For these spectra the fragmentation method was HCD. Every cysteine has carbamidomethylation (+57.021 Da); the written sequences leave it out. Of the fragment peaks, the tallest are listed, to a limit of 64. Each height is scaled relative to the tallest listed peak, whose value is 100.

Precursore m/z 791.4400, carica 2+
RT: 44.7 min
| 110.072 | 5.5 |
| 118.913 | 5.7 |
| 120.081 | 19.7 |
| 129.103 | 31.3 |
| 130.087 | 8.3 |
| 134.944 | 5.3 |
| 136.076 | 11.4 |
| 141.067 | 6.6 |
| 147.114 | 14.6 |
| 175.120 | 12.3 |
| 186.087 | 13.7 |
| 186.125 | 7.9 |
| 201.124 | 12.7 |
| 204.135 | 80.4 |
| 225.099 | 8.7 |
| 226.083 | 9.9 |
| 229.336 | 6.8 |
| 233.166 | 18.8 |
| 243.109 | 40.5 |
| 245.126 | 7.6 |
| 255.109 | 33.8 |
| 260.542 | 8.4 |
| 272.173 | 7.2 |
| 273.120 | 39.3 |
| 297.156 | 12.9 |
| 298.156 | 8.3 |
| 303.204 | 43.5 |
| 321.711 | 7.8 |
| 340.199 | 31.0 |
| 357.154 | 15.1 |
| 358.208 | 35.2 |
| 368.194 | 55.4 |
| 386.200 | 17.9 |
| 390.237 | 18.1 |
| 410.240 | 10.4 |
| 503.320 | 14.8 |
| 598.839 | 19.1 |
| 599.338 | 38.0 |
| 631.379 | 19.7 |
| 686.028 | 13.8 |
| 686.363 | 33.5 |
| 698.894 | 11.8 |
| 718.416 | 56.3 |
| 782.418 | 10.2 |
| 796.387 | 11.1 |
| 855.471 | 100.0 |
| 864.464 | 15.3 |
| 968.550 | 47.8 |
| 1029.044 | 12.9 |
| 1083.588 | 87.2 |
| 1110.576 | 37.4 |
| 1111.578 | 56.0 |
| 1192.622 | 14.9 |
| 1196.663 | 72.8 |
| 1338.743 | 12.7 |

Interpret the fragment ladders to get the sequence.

The neutral mass is 1580.865 Da for the 2+ precursor at m/z 791.4400.

y ladder (C-terminus first), start = water + proton (19.018):
y1 147.114: +128.096 = K
y2 204.135: +57.021 = G
y3 303.204: +99.069 = V
y4 390.237: +87.033 = S
y5 503.320: +113.083 = L/I
y 631.379: +128.059 = a mass that would fit Q, or A + G
y 718.416: +87.037 = S
y 855.471: +137.055 = H
y 968.550: +113.079 = L/I
y 1083.588: +115.038 = D
y 1196.663: +113.075 = L/I
Step from the last y ion to MH+: 385.21 = a gap, left open

Stepping through the b ions from the N-terminus, beginning from a proton (1.007):
b 186.087: +185.080 = a mass that would fit A + N, or G + Q
b 273.120: +87.033 = S
b 386.200: +113.080 = L/I
b 864.464: +478.264 = a gap, left open
b 1192.622: +328.158 = a gap, left open

Combined: <185.080>SLLDLHS<128.059>LSVGK. These steps give only the mass of each gap. Read L as L or I.

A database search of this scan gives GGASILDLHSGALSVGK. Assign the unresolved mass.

The gap of 185.080 is GGA, calculated 185.080.
The gap of 128.059 is GA, calculated 128.059.
Total: 1580.852 Da calculated, 1580.865 Da from the precursor.

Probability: 99%
Identified fragments: Imm-H = 110.072, y1-H2O = 129.103, y1-NH3 = 130.087, y1 = 147.114, b3 = 186.087, y2-H2O = 186.125, SI internal = 201.124, y2 = 204.135, HS internal = 225.099, a4 = 245.126, b4-H2O = 255.109, b4 = 273.120, y3 = 303.204, a5 = 358.208, b5-H2O = 368.194, b5 = 386.200, y4 = 390.237, y5 = 503.320, y12++ = 598.839, y7 = 631.379, y14++ = 698.894, y8 = 718.416, precursor-H2O++ = 782.418, y9 = 855.471, b9 = 864.464, y10 = 968.550, y11 = 1083.588, b13 = 1192.622, y12 = 1196.663